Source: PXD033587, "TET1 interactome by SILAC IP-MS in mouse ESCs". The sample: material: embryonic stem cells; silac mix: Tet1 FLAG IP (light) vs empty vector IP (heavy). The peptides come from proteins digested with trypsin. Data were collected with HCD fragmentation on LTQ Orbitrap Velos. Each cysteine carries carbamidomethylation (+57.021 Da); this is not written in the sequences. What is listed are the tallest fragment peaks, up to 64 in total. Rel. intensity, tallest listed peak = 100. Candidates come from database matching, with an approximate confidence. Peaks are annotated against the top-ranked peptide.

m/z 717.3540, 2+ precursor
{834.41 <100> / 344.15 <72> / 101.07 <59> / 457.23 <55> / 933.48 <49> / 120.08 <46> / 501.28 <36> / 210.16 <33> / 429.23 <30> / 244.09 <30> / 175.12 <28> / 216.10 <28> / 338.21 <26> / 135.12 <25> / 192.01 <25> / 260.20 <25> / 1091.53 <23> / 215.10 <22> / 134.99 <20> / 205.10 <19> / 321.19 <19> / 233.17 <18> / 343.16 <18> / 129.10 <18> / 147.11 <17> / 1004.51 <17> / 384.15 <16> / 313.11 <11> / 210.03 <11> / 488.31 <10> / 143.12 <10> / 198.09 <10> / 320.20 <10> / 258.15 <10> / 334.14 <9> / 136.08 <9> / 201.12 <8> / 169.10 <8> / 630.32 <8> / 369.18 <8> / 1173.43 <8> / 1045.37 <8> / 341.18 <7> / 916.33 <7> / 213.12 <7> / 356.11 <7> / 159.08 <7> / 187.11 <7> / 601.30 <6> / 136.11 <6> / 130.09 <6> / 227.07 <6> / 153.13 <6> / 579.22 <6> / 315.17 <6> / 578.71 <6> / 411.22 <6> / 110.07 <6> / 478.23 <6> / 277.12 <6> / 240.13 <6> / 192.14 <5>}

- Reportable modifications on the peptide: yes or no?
  Yes, specifically a heavy SILAC label on K13.

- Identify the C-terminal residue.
  It is lysine (K).

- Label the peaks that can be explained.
  153.13: y1 +K(+6), 210.16: y2 +G, 338.21: y3 +Q, 501.28: y4 +Y, 630.32: y5 +E, 834.41: y7 +GF, 933.48: y8 +V, 1004.51: y9 +A, 215.10: b2 +VD, 343.16: b3 +Q, 135.12: y1-H2O, 136.11: y1-NH3, 192.14: y2-H2O, 320.20: y3-H2O, 321.19: y3-NH3, 601.30: y11-H2O++, 187.11: a2, 315.17: a3, 240.13: SAV-H2O internal, 258.15: SAV internal, 334.14: GFE internal, 101.07: imm. Q, 120.08: imm. F, 136.08: imm. Y

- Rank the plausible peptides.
  1. VDQSAVGFEYQGK(+6) (very strong, 99%)

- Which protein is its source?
  Src substrate cortactin (Cttn, Q60598), residues 132 to 144.

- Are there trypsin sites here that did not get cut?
  The peptide contains none.

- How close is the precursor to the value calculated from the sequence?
  The theoretical m/z is 717.3538, which gives an error of +0.3 ppm.

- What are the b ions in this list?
  b2 and b3.